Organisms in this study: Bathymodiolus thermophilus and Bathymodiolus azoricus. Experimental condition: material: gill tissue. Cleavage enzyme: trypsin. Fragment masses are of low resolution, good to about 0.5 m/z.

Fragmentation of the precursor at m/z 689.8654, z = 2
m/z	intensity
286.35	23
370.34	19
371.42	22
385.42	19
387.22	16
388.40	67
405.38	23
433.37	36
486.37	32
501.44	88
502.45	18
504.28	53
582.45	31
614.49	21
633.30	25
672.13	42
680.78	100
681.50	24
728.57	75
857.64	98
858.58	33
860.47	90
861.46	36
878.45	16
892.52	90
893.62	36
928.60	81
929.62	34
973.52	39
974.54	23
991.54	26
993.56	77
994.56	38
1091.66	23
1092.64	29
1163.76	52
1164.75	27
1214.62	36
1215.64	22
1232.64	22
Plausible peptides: {"EGTYAENIIQIK": "secure"}
Modified residues: none | Precursor mass error: +1.6 ppm | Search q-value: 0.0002 | Precursor neutral mass: 1377.716 Da | Residues whose order the peaks leave open: E1-T3, Q10-I11
Labelled peaks:
| m/z | ion |
|---|---|
| 388.40 | y3 |
| 501.44 | y4 |
| 614.49 | y5 |
| 728.57 | y6 |
| 857.64 | y7 |
| 928.60 | y8 |
| 1091.66 | y9 |
| 878.45 | b8 |
| 991.54 | b9 |
| 1232.64 | b11 |
| 370.34 | y3-H2O |
| 504.28 | b5-H2O |
| 633.30 | b6-H2O |
| 860.47 | b8-H2O |
| 973.52 | b9-H2O |
| 680.78 | p-H2O²⁺ |
| 502.45 | y4 isotope |
| 858.58 | y7 isotope |
| 861.46 | b8-H2O isotope |
| 929.62 | y8 isotope |